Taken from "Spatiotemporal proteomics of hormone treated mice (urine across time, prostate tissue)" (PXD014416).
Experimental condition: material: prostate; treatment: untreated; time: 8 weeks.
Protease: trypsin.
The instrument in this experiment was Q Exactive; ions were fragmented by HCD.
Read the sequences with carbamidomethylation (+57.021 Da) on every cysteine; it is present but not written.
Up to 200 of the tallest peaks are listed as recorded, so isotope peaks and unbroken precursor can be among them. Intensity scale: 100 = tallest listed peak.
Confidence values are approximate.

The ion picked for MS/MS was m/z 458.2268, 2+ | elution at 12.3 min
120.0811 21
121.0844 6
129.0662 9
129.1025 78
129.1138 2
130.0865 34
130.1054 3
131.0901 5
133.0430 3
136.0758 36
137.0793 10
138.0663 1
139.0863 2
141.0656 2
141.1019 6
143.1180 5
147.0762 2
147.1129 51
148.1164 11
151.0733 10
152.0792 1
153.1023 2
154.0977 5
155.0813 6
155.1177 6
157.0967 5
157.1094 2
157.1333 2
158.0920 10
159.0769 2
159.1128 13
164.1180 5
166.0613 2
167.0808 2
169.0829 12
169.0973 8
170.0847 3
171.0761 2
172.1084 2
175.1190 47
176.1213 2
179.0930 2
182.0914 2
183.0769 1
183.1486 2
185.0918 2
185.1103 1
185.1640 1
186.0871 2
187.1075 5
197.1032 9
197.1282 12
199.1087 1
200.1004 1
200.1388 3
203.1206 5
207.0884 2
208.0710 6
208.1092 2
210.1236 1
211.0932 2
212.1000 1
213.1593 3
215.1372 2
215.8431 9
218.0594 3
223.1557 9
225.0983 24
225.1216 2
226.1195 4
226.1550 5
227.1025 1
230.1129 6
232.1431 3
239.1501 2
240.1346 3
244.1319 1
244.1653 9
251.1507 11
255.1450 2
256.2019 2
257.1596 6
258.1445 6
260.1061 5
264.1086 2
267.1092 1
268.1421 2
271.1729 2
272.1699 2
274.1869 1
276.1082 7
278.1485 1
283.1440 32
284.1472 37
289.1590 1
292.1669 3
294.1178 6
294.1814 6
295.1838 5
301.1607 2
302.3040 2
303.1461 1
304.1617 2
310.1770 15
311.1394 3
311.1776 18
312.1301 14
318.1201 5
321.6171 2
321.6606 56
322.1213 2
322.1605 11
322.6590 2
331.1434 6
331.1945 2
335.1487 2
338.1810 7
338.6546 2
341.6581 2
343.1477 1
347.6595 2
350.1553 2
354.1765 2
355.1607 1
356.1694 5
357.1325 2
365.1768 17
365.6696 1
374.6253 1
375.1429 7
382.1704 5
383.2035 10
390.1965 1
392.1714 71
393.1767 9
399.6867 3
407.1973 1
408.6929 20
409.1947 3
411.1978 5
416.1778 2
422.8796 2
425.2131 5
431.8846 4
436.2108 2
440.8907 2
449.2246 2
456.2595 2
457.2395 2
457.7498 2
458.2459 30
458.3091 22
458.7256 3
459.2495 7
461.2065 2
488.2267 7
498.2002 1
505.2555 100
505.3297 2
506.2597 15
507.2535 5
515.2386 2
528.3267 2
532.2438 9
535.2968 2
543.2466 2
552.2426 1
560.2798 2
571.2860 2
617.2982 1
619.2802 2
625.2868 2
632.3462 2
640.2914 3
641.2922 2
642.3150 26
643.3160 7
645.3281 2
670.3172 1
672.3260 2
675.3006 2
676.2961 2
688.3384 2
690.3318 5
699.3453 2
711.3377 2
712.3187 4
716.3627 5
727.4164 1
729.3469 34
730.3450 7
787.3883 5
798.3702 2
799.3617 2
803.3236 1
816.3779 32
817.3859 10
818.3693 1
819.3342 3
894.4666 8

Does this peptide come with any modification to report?
None to report.

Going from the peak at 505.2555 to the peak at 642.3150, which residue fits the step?
A difference of 137.0595 is observed; it matches histidine (H), residue mass 137.0589.

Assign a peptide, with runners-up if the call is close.
VSSHLGCR
Probability: 0.99

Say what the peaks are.
175.1190 = y(1); 335.1487 = y(2); 392.1714 = y(3); 505.2555 = y(4); 642.3150 = y(5); 321.6606 = y(5)++; 729.3469 = y(6); 365.1768 = y(6)++; 816.3779 = y(7); 408.6929 = y(7)++; 187.1075 = b(2); 411.1978 = b(4); 157.1094 = y(1)-H2O; 158.0920 = y(1)-NH3; 318.1201 = y(2)-NH3; 375.1429 = y(3)-NH3; 488.2267 = y(4)-NH3; 625.2868 = y(5)-NH3; 711.3377 = y(6)-H2O; 712.3187 = y(6)-NH3; 356.1694 = y(6)-H2O++; 798.3702 = y(7)-H2O; 399.6867 = y(7)-H2O++; 169.0973 = b(2)-H2O; 159.1128 = a(2); 383.2035 = a(4); 449.2246 = parent-H2O++; 197.1032 = int SH-CO; 207.0884 = int SH-H2O; 218.0594 = int GC; 223.1557 = int HL-CO; 225.0983 = int SH; 251.1507 = int HL; 294.1178 = int SSH-H2O; 312.1301 = int SSH; 331.1434 = int LGC; 338.1810 = int SHL; 425.2131 = int SSHL; 129.1138 = imm R; 133.0430 = imm C(cam); 176.1213 = y(1) isotope; 322.1605 = y(5)++ isotope; 322.6590 = y(5)++ 2nd isotope; 393.1767 = y(3) isotope; 409.1947 = y(7)++ isotope; 506.2597 = y(4) isotope; 643.3160 = y(5) isotope; 730.3450 = y(6) isotope; 817.3859 = y(7) isotope